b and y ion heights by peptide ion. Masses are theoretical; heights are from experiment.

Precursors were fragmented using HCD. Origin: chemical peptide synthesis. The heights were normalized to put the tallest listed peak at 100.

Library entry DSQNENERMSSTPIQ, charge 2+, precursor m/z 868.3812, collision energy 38
- 147.076(100.0) (y1)
- 203.066(10.0) (b2)
- 260.160(24.4) (y2)
- 331.125(3.5) (b3)
- 357.213(48.7) (y3)
- 445.168(6.9) (b4)
- 458.261(6.7) (y4)
- 574.210(5.5) (b5)
- 817.296(3.9) (b7)
- 919.467(4.6) (y8)
- 973.397(11.1) (b8)
- 1162.552(8.1) (y10)
- 1291.595(4.5) (y11)
- 1379.549(7.7) (b12)

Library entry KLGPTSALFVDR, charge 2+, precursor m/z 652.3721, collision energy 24
- 175.119(22.8) (y1)
- 242.186(23.9) (b2)
- 299.208(7.3) (b3)
- 389.214(2.4) (y3)
- 503.272(10.2) (y9²⁺)
- 531.783(16.0) (y10²⁺)
- 536.283(8.4) (y4)
- 588.325(18.5) (y11²⁺)
- 649.367(9.8) (y5)
- 720.404(13.8) (y6)
- 807.436(10.1) (y7)
- 1005.536(23.8) (y9)
- 1062.558(100.0) (y10)
- 1129.625(23.3) (b11)
- 1175.642(43.1) (y11)

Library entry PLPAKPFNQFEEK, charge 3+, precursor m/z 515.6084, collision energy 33
- 147.113(43.9) (y1)
- 211.144(68.7) (b2)
- 276.155(12.3) (y2)
- 497.279(11.4) (b9²⁺)
- 519.748(12.0) (y8²⁺)
- 552.266(7.2) (y4)
- 583.796(38.7) (y9²⁺)
- 619.314(12.7) (y10²⁺)
- 635.335(6.0) (b11²⁺)
- 667.841(100.0) (y11²⁺)
- 724.383(17.2) (y12²⁺)
- 794.368(6.8) (y6)
- 1038.489(67.3) (y8)

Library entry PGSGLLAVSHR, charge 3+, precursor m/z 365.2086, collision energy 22
- 155.081(3.3) (b2)
- 156.593(1.7) (y2²⁺)
- 175.119(9.9) (y1)
- 200.109(9.4) (y3²⁺)
- 242.114(4.6) (b3)
- 249.643(22.3) (y4²⁺)
- 285.161(22.9) (y5²⁺)
- 299.135(7.3) (b4)
- 312.178(11.9) (y2)
- 341.703(7.1) (y6²⁺)
- 398.245(0.5) (y7²⁺)
- 399.210(100.0) (y3)
- 412.219(65.4) (b5)
- 426.756(2.3) (y8²⁺)
- 460.253(0.3) (b10²⁺)
- 470.272(7.6) (y9²⁺)
- 498.278(65.0) (y4)
- 498.783(19.0) (y10²⁺)
- 525.303(44.0) (b6)
- 569.315(63.1) (y5)
- 596.340(38.8) (b7)
- 682.399(6.8) (y6)
- 695.409(2.3) (b8)

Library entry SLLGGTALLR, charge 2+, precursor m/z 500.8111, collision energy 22
- 175.119(3.3) (y1)
- 201.123(93.5) (b2)
- 288.203(3.6) (y2)
- 314.207(29.8) (b3)
- 315.700(0.4) (y6²⁺)
- 371.229(7.0) (b4)
- 400.753(77.4) (y8²⁺)
- 428.250(1.8) (b5)
- 457.295(3.6) (y9²⁺)
- 472.324(8.8) (y4)
- 529.298(1.7) (b6)
- 573.372(6.4) (y5)
- 600.335(0.7) (b7)
- 630.393(22.3) (y6)
- 687.415(100.0) (y7)
- 713.419(0.5) (b8)
- 800.499(77.4) (y8)
- 826.503(0.5) (b9)

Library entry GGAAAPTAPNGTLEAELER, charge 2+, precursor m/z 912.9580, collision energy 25
- 175.119(3.1) (y1)
- 186.087(3.5) (b3)
- 257.124(23.0) (b4)
- 328.162(34.6) (b5)
- 597.299(25.2) (b8)
- 614.812(10.3) (y11²⁺)
- 617.325(3.1) (y5)
- 749.381(100.0) (y14²⁺)
- 784.899(24.3) (y15²⁺)
- 820.418(12.3) (y16²⁺)
- 1228.617(77.4) (y11)
- 1299.654(11.8) (y12)
- 1400.702(3.9) (y13)
- 1497.754(70.2) (y14)

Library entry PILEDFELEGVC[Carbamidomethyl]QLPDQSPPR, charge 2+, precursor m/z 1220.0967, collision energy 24
- 369.224(36.8) (y3)
- 456.257(11.1) (y4)
- 568.298(11.3) (b5)
- 584.315(9.1) (y5)
- 715.366(9.3) (b6)
- 796.395(100.0) (y7)
- 844.409(24.2) (b7)
- 909.479(17.6) (y8)
- 957.493(25.4) (b8)
- 1037.537(8.9) (y9)
- 1086.535(36.9) (b9)
- 1143.557(13.1) (b10)
- 1197.568(51.8) (y10)
- 1242.625(21.3) (b11)
- 1353.658(52.9) (y12)
- 1482.701(26.2) (y13)
- 1530.714(9.9) (b13)
- 1595.785(13.2) (y14)
- 1643.799(32.3) (b14)
- 1724.827(9.9) (y15)

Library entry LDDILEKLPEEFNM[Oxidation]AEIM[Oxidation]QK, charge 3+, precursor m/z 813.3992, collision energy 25
- 147.113(18.2) (y1)
- 229.118(32.0) (b2)
- 275.171(11.1) (y2)
- 344.145(100.0) (b3)
- 422.207(36.4) (y3)
- 441.707(14.5) (y7²⁺)
- 457.229(47.9) (b4)
- 498.728(26.4) (y8²⁺)
- 535.291(34.5) (y4)
- 570.313(19.6) (b5)
- 572.262(15.8) (y9²⁺)
- 648.340(11.4) (b11²⁺)
- 664.333(36.7) (y5)
- 699.356(25.8) (b6)
- 721.874(12.3) (b12²⁺)
- 735.371(62.9) (y6)
- 749.831(53.2) (y12²⁺)
- 778.896(7.2) (b13²⁺)
- 806.373(13.6) (y13²⁺)
- 827.451(20.9) (b7)
- 852.413(31.8) (b14²⁺)
- 870.421(19.4) (y14²⁺)
- 882.406(30.0) (y7)
- 934.942(43.4) (y15²⁺)
- 940.535(60.0) (b8)
- 952.453(7.5) (b16²⁺)
- 991.484(72.4) (y16²⁺)
- 996.449(31.6) (y8)
- 1105.540(21.8) (y18²⁺)
- 1143.517(9.9) (y9)
- 1163.053(9.7) (y19²⁺)
- 1166.630(8.0) (b10)
- 1295.673(21.2) (b11)
- 1442.741(8.0) (b12)
- 1498.655(6.8) (y12)
- 1556.784(6.8) (b13)

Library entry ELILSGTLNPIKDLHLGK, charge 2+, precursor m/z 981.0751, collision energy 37
- 147.113(4.2) (y1)
- 204.134(14.4) (y2)
- 243.134(100.0) (b2)
- 317.218(20.7) (y3)
- 356.218(33.2) (b3)
- 454.277(24.4) (y4)
- 469.302(4.3) (b4)
- 510.814(2.6) (y9²⁺)
- 567.361(22.3) (y5)
- 682.388(13.0) (y6)
- 714.403(3.2) (b7)
- 810.483(11.2) (y7)
- 827.487(2.1) (b8)
- 923.567(2.0) (y8)
- 1020.620(22.1) (y9)
- 1134.663(9.5) (y10)
- 1247.747(4.3) (y11)
- 1394.789(3.8) (b13)
- 1405.816(6.1) (y13)
- 1492.848(10.1) (y14)
- 1507.873(2.4) (b14)

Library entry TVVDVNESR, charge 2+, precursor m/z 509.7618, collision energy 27
- 175.119(3.1) (y1)
- 201.123(41.2) (b2)
- 262.151(3.2) (y2)
- 300.192(3.3) (b3)
- 302.656(0.7) (y5²⁺)
- 391.194(1.8) (y3)
- 409.704(5.4) (y7²⁺)
- 415.219(2.8) (b4)
- 459.238(0.7) (y8²⁺)
- 505.237(12.5) (y4)
- 514.287(0.4) (b5)
- 604.305(18.0) (y5)
- 719.332(40.8) (y6)
- 757.373(0.8) (b7)
- 818.400(100.0) (y7)
- 917.469(1.1) (y8)